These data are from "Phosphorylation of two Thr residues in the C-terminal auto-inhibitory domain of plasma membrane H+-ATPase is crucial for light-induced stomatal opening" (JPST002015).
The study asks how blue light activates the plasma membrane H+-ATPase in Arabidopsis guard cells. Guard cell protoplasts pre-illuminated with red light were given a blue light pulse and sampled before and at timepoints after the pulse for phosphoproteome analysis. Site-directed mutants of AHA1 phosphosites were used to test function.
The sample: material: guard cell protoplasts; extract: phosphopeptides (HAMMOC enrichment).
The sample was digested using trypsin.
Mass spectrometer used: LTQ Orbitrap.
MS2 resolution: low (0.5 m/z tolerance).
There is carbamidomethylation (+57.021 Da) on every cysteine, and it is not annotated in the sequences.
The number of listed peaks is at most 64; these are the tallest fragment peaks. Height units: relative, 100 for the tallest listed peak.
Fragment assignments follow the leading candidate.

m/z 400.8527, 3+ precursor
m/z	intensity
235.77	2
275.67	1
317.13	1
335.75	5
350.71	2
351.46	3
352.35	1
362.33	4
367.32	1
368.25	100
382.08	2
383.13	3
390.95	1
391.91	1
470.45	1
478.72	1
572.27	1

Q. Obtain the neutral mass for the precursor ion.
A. Using (m/z − 1.00728) × 3, the mass is 1199.536 Da.

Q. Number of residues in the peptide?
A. Residue count: 9.

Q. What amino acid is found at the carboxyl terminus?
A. K, lysine.

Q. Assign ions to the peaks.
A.
| m/z | ion |
|---|---|
| 368.25 | parent-H3PO4+++ |

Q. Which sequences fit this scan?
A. S[Phospho]RPET[Phospho]PLLK 99%

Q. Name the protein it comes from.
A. (thale cress) hypothetical protein (AT9943_LOCUS3545, A0A7G2DZS1), residues 62 to 70 (shared; other genes: 2).